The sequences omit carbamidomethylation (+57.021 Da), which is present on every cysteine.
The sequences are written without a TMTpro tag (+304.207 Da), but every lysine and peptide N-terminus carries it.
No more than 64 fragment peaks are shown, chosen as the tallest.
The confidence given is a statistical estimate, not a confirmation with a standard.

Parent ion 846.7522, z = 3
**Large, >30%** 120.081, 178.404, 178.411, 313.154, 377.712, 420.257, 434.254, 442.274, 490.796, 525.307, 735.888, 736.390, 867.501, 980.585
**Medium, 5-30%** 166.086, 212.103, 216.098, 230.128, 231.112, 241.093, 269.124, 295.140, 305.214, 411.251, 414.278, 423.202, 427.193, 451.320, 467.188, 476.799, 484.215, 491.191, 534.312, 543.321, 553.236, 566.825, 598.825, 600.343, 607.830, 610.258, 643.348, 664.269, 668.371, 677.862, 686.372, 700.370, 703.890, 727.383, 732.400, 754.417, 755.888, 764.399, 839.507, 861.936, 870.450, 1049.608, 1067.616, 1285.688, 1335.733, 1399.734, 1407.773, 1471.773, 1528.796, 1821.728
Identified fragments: y1 166.086, y2 313.154, b1 442.274, b2 543.321, b3 600.343, b5 754.417, b5²⁺ 377.712, b6 867.501, b6²⁺ 434.254, b7 980.585, b7²⁺ 490.796, b8 1067.616, b8²⁺ 534.312, b9²⁺ 607.830, b10 1285.688, b10²⁺ 643.348, b11 1399.734, b11²⁺ 700.370, b12²⁺ 735.888, b13²⁺ 764.399, y3-H2O 423.202, b2-H2O 525.307, b8-H2O 1049.608, b9-H2O²⁺ 598.825, b11-CH4SO 1335.733, b13-NH3²⁺ 755.888, a1 414.278, a6 839.507, internal PN 212.103, internal NT 216.098, internal GPN 269.124, internal PNTN 427.193, internal PNTNG 484.215, immonium F 120.081, intact tag 305.214, b12²⁺ iso1 736.390
Ranking:
1. HTGPGILSM[Oxidation]ANAGPNTNGSQFF - very strong, 99%
Mods: oxidation on M9; Calculated mass: 2537.2294 Da; Share of listed intensity explained: 70%; Bond coverage: 14 of 21; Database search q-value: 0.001; From protein: Peptidyl-prolyl cis-trans isomerase A (PPIA, P62937); Protein positions: 92-113

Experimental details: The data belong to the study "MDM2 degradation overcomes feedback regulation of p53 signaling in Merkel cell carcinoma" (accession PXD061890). Species sampled: Homo sapiens. Digested with trypsin. Fragmentation by HCD; spectra measured on Orbitrap Fusion Lumos.